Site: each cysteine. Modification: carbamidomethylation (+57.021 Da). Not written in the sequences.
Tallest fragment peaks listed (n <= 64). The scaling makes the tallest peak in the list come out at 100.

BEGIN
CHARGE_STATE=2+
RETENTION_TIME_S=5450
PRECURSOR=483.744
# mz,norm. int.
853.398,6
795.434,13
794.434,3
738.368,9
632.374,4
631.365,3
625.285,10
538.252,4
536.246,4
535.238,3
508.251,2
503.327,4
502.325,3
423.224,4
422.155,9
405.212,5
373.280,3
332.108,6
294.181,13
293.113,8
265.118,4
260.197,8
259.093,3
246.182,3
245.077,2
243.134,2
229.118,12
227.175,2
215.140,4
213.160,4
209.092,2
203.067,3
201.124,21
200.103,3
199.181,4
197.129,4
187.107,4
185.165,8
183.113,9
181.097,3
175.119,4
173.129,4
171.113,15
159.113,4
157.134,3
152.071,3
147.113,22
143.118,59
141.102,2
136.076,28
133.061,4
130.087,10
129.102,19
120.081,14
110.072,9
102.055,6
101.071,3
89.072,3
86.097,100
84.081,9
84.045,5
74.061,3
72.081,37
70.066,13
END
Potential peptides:
1. LDISDEFK, 0.99
PTMs: none | Molecular formula: C43H67N9O16 | Monoisotopic mass: 965.4706 Da | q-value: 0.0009 | Observed mass: 965.473 Da
Marked peaks: immonium L/I (86.097); y1 (147.113); a2 (201.124); y1-H2O (129.102); immonium F (120.081); y2 (294.181); b2 (229.118); y1-NH3 (130.087); y5 (625.285); immonium K-NH3 (84.081); y6 (738.368); y7 (853.398); internal-SDE (332.108); immonium E (102.055); immonium E-H2O (84.045); y3-H2O (405.212); y4 (538.252); y3 (423.224)

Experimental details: Organisms in this study: Caenorhabditis elegans and Homo sapiens. The peptides come from proteins digested with trypsin. The measurements used Q Exactive HF as the mass spectrometer and HCD for fragmentation.